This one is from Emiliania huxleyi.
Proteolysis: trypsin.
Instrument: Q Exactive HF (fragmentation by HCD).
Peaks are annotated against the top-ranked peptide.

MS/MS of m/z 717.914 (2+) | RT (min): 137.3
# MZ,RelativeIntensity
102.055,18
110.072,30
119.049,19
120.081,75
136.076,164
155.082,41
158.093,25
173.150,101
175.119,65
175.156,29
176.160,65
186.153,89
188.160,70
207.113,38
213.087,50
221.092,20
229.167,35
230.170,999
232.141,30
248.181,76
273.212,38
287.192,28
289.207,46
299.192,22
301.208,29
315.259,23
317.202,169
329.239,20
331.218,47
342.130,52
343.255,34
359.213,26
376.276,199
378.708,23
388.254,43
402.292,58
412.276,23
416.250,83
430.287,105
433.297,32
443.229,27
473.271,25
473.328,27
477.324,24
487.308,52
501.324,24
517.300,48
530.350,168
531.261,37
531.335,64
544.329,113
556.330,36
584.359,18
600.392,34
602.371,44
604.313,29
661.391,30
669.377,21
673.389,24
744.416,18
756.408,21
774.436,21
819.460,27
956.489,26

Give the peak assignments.
230.17 [whole tag], 376.28 [y1], 388.25 [a1], 416.25 [b1], 433.30 [y2], 517.30 [b2], 530.35 [y3], 661.39 [y4], 673.39 [b4], 774.44 [b5], 819.46 [y6]

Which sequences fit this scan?
[TMT6plex]-WTVGTMPGK[TMT6plex]
Probability: 99%

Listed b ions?
b1, b2, b4 and b5.

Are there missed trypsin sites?
No missed cleavages.